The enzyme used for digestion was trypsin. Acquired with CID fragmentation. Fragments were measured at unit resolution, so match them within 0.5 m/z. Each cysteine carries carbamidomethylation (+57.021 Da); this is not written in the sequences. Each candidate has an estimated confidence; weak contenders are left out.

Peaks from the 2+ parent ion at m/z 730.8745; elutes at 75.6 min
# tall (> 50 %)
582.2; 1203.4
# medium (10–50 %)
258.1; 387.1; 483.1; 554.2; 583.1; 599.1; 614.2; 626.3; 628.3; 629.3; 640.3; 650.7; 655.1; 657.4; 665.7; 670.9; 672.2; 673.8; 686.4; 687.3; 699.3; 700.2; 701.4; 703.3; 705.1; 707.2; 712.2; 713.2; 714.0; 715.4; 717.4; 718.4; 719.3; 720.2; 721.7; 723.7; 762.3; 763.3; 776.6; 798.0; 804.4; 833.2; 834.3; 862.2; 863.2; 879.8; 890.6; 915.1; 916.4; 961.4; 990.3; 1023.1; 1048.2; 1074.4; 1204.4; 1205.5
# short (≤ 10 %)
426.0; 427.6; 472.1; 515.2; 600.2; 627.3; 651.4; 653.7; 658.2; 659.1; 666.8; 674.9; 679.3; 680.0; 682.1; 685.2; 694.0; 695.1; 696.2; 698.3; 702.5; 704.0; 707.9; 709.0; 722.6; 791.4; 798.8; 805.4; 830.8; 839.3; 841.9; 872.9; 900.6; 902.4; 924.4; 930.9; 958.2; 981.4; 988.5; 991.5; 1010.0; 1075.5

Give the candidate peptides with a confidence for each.
1. IEGIWYAQLEPAA [0.99]

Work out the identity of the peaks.
* 258.1 = y3
* 387.1 = y4
* 628.3 = y6
* 699.3 = y7
* 862.2 = y8
* 599.1 = b5
* 762.3 = b6
* 833.2 = b7
* 961.4 = b8
* 1074.4 = b9
* 1203.4 = b10
* 721.7 = prec-H2O++
* 629.3 = y6 iso1
* 700.2 = y7 iso1
* 763.3 = b6 iso1
* 1075.5 = b9 iso1
* 1204.4 = b10 iso1

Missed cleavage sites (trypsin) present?
None.